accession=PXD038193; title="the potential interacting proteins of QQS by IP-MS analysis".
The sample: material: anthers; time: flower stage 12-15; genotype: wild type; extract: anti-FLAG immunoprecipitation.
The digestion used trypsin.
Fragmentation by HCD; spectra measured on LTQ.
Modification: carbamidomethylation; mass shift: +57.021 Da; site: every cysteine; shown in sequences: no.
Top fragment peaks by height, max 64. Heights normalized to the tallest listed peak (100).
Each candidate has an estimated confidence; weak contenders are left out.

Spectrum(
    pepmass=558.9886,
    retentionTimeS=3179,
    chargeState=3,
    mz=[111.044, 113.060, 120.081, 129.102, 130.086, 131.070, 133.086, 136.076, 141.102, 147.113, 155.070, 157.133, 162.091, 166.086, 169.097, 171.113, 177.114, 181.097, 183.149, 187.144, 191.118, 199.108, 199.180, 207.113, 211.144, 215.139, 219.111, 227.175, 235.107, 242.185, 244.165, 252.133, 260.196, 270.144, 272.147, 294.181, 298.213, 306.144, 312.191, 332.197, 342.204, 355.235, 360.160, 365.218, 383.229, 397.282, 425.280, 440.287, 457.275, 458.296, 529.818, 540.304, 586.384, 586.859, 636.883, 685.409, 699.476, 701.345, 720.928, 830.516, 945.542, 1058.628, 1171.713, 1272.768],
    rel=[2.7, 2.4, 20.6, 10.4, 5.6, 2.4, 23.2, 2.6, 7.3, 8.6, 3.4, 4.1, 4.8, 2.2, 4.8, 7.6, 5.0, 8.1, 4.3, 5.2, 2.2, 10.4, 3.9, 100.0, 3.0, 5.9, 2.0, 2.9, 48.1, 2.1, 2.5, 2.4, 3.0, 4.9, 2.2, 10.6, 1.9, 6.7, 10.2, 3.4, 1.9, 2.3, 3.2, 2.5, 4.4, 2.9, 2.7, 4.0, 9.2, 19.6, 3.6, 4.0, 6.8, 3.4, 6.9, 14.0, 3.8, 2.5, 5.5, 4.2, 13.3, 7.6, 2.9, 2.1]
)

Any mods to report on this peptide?
Nope.

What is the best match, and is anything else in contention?
SFAPTLIDMLKPTIK [99%]

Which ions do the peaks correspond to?
F immonium = 120.081, y1-H2O = 129.102, y1-NH3 = 130.086, int AP-CO = 141.102, y1 = 147.113, int AP = 169.097, int PT-CO = 171.113, int PT-H2O = 181.097, int TL-CO = 187.144, int FA-CO = 191.118, int PT = 199.108, int LI-CO = 199.180, a2 = 207.113, int TL = 215.139, int FA = 219.111, int LI = 227.175, b2 = 235.107, y2-H2O = 242.185, int APT-H2O = 252.133, y2 = 260.196, int APT = 270.144, int PTL-H2O = 294.181, b3 = 306.144, int PTL = 312.191, int LID = 342.204, int IDM = 360.160, int APTL = 383.229, y4-H2O = 440.287, y12³⁺ = 457.275, y4 = 458.296, y9²⁺ = 529.818, int PTLID = 540.304, y11²⁺ = 636.883, y12²⁺ = 685.409, y6 = 699.476, y13²⁺ = 720.928, y7 = 830.516, y8 = 945.542, y9 = 1058.628, y10 = 1171.713, y11 = 1272.768